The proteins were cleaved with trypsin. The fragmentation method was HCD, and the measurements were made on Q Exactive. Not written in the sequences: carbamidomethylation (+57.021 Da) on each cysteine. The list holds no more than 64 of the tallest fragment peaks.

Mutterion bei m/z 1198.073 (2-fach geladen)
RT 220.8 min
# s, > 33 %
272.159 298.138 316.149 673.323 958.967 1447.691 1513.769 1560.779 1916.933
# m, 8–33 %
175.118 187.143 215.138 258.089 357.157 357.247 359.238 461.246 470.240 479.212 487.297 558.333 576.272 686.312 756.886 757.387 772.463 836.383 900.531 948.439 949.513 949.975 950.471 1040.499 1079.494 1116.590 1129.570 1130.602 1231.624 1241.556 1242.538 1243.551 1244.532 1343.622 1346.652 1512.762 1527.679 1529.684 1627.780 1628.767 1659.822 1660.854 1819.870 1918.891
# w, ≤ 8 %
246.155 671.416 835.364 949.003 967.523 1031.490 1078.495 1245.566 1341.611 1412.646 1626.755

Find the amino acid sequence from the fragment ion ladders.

Charge 2+ and m/z 1198.073 put the neutral mass of the precursor at 2394.131 Da.

y ladder from the C-terminus, baseline water + proton = 19.018:
y1 175.118: +156.100 = R
y2 246.155: +71.037 = A
y3 359.238: +113.083 = L/I
y4 487.297: +128.059 = Q
y5 558.333: +71.036 = A
y6 671.416: +113.083 = L/I
y7 772.463: +101.047 = T
y8 900.531: +128.068 = Q
y10 1116.590: +216.059 = possibly D + T, or E + S (order not shown)
y11 1231.624: +115.034 = D
y12 1346.652: +115.028 = D
y13 1447.691: +101.039 = T
y14 1560.779: +113.088 = L/I
y16 1819.870: +259.091 = possibly C(+57.02) + V, or M + Q (order not shown)
y17 1916.933: +97.063 = P
From the last y ion to the intact peptide (MH+): 478.21 = a gap of unknown composition

b series | from N-terminus | start H+ (1.007):
b? 316.149: +315.142 = possibly E + W (order not shown)
b? 479.212: +163.063 = Y
b? 835.364: +356.152 = a gap of unknown composition
b? 948.439: +113.075 = L/I

That gives (315.142 Da)YP(259.091 Da)LTDD(216.059 Da)QTLAQLAR; these steps do not settle the rest. Leu and Ile weigh the same, so both are written L.

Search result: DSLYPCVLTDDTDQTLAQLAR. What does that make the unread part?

315.142 = DSL (calculated 315.143)
259.091 = C(+57.02)V (calculated 259.099)
216.059 = TD (calculated 216.075)
Whole peptide: calculated 2394.137 Da, measured 2394.131.

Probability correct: 99%
Labelled peaks:
- 175.12: y1 +R
- 246.16: y2 +A
- 359.24: y3 +L
- 487.30: y4 +Q
- 558.33: y5 +A
- 671.42: y6 +L
- 772.46: y7 +T
- 900.53: y8 +Q
- 1116.59: y10 +TD
- 1231.62: y11 +D
- 1346.65: y12 +D
- 1447.69: y13 +T
- 1560.78: y14 +L
- 1819.87: y16 +CV
- 1916.93: y17 +P
- 958.97: y17^2+
- 1040.50: y18^2+ +Y
- 316.15: b3 +DSL
- 479.21: b4 +Y
- 835.36: b7 +PCV
- 948.44: b8 +L
- 298.14: b3-H2O
- 1031.49: b9-H2O
- 187.14: int(LT-CO)
- 215.14: int(LT)
- 258.09: int(PC)
- 357.16: int(PCV)
- 470.24: int(PCVL)
- 686.31: int(PCVLTD)